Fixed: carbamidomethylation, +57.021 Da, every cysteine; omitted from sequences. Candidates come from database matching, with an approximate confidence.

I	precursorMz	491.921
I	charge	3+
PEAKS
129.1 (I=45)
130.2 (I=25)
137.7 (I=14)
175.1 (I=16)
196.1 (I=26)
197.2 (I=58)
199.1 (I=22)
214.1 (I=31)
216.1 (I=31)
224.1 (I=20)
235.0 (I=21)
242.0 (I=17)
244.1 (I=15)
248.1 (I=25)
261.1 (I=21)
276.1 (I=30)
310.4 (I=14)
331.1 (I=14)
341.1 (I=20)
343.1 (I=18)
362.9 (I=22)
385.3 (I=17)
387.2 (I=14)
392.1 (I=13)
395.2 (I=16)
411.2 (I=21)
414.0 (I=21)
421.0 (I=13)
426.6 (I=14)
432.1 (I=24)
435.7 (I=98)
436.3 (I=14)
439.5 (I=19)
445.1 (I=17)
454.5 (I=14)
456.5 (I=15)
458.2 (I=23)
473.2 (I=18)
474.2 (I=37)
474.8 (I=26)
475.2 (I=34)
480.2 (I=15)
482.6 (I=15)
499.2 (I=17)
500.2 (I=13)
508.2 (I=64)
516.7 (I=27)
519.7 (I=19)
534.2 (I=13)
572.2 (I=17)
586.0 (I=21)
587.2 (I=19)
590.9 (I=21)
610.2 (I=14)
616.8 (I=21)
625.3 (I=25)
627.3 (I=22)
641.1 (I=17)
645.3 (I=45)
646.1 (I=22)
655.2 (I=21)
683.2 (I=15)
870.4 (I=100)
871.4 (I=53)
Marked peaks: 129.1 = y1-H2O+, 214.1 = a2+, 224.1 = b2-H2O+, 242.0 = b2+, 248.1 = y2+, 387.2 = y6++, 411.2 = y3+, 435.7 = y7++, 458.2 = b4-H2O+, 508.2 = y4+, 616.8 = y10++, 627.3 = y5-H2O+, 645.3 = y5+, 870.4 = y7+, 871.4 = y7+ isotope
Ranking: {"QIFSQPQHPYTK": "firm, 99%"}
Matched intensity: 38%
Backbone bonds with an ion: 7 of 11
Taxon: Trichodesmium erythraeum
Neutral mass: 1472.741 Da
Order taken from the database: Q1-I2, F3-Q5, T11-K12

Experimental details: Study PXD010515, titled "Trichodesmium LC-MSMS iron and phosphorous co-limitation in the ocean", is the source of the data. Species: Trichodesmium erythraeum IMS101. Conditions of this sample: strain: IMS101. Digestion was done with trypsin. Spectra were acquired on Orbitrap Fusion. Fragment m/z values are accurate only to about 0.5.